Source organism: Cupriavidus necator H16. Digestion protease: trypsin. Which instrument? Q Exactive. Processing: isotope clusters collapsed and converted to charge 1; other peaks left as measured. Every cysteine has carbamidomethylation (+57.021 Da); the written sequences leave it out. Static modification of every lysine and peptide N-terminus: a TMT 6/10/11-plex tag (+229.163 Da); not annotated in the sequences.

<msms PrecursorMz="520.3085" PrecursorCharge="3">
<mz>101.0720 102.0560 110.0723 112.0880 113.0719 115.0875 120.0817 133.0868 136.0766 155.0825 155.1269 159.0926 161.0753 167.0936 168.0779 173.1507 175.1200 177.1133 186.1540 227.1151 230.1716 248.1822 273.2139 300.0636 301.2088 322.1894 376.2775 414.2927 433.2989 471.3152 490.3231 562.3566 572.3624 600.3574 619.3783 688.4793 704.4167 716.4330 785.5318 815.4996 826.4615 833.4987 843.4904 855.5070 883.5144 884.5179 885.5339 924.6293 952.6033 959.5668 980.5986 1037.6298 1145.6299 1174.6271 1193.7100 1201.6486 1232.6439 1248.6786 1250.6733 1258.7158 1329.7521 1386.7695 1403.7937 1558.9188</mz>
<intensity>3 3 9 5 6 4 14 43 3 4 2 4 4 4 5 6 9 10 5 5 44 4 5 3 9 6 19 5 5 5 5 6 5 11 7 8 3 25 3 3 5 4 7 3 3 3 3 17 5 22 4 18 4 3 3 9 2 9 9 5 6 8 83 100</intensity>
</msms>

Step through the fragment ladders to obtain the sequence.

The neutral mass calculated from the precursor m/z 520.3085 and charge 3+ is 1557.904 Da.

The y series is read from the C-terminus and starts from water plus a proton (19.018):
y1 376.2775: +357.2597 = K(+229.16)
y2 562.3566: +186.0791 = W
y3 619.3783: +57.0217 = G
y4 716.4330: +97.0547 = P
y6 959.5668: +243.1338 = a gap that could be R + S
y? 1145.6299: +186.0631 = a gap that could be W, or A + D, or E + G
y? 1258.7158: +113.0859 = L/I
Between the last y ion and the whole peptide (MH+): 300.20 = A with the terminal +229.16

In the b series, reading runs from the N-terminus and begins at a proton (1.007):
b1 301.2088: +300.2015 = A with the terminal +229.16
b2 414.2927: +113.0839 = L/I
b3 471.3152: +57.0225 = G
b4 600.3574: +129.0422 = E
b6 843.4904: +243.1330 = a gap that could be R + S

Together the steps give ALGE(243.1330 Da)PGWK, with each open stretch written as its mass. Mass does not tell L from I, so L stands for either.

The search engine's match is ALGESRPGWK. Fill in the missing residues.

SR accounts for the 243.1330 gap (calc. 243.133).
The peptide's calculated mass is 1557.903 Da.

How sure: almost certain, 99%
Peak annotations:
- precursor, 1558.92
- tag ion, 230.17
- y4, 716.43
- y6, 959.57
- y1, 376.28
- b4, 600.36
- b1, 301.21
- y3, 619.38
- b6, 843.49
- y2, 562.36
- y9, 1258.72
- b2, 414.29
- immonium R-NH3, 112.09
- a4, 572.36
- b3, 471.32
- a1, 273.21
- b6-NH3, 826.46
- immonium W, 159.09
- y8, 1145.63
- immonium E, 102.06
- y5-NH3, 855.51
- a6, 815.50